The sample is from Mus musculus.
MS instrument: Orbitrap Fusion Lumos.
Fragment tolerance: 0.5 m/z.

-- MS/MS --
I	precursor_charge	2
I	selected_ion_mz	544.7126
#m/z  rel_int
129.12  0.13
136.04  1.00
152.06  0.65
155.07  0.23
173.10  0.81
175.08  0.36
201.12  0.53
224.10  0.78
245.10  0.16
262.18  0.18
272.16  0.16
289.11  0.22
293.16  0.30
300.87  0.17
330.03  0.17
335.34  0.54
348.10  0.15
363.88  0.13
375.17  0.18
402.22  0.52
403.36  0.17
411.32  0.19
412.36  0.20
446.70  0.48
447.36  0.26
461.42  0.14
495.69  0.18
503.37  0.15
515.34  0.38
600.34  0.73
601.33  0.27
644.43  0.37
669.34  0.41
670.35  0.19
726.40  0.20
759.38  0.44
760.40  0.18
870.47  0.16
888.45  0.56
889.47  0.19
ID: S(ph)PGS(ph)PQLSR
Chance of being right: 99%
Alternative assignments: -
Precursor error: +0.5 ppm
Share of listed intensity explained: 36%
Protein: Synapsin-3 (Syn3, Q8JZP2)
Position in protein: 480-488
Organism: Mus musculus
Measured neutral mass: 1087.411 Da
Peak identities:
- 175.08: y1
- 224.10: b3-H3PO4
- 245.10: y2-NH3
- 262.18: y2
- 300.87: y5²⁺
- 335.34: y6-H3PO4²⁺
- 363.88: y7-H3PO4²⁺
- 375.17: y3
- 461.42: y8²⁺
- 495.69: prec-H3PO4²⁺
- 503.37: y4
- 600.34: y5
- 601.33: y5 isotope
- 669.34: y6-H3PO4
- 670.35: y6-H3PO4 isotope
- 726.40: y7-H3PO4